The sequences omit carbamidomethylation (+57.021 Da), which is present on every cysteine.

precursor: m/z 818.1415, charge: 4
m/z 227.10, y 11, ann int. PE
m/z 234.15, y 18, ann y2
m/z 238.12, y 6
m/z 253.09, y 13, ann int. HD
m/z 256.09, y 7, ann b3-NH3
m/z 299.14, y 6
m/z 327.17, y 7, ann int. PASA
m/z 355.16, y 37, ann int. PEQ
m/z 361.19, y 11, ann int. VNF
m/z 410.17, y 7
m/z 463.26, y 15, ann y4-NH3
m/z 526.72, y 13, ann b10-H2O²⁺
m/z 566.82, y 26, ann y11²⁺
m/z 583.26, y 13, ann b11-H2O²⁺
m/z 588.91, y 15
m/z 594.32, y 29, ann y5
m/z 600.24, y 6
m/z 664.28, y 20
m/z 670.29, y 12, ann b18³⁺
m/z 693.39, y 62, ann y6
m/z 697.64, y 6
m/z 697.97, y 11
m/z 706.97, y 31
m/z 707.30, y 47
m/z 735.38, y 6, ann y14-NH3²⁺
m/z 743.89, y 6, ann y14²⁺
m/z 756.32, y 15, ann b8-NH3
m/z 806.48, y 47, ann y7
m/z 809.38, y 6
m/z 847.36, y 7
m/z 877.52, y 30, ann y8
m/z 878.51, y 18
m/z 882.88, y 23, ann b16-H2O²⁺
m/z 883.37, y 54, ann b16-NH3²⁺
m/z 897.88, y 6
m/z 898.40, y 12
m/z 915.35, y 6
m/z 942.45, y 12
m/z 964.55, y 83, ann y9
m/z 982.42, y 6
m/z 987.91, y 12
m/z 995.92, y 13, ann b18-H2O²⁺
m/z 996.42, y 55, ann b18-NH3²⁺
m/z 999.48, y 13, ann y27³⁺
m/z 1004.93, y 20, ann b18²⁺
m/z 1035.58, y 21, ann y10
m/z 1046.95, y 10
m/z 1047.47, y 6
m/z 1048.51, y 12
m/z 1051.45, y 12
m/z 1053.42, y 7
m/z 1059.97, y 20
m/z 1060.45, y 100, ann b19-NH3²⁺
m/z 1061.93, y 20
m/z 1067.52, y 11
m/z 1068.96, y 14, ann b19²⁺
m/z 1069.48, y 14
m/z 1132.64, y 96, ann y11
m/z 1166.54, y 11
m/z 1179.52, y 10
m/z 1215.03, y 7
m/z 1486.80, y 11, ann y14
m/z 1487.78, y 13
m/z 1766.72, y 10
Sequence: QGSATDNVCHLFAEHDPEQPASAIVNFVSK via the M+1 peak
Assignment confidence: fairly high
PTMs: only the fixed ones
Elemental formula: C141H214N40O48S
Share of listed intensity explained: 68%
Protein's organism: Homo sapiens
Precursor neutral mass: 3268.537 Da (M+1 peak)

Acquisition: The sample analysed here came from Homo sapiens. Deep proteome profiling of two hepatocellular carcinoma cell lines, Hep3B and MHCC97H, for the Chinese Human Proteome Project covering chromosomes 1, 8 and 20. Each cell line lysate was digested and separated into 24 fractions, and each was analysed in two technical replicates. The sample: run type: fraction series; strain: Hep3B; material: cells; health: hepatocellular carcinoma; method: Q Exactive, data-dependent LC-MS/MS; fraction: fraction 10. Spectra were acquired by HCD fragmentation.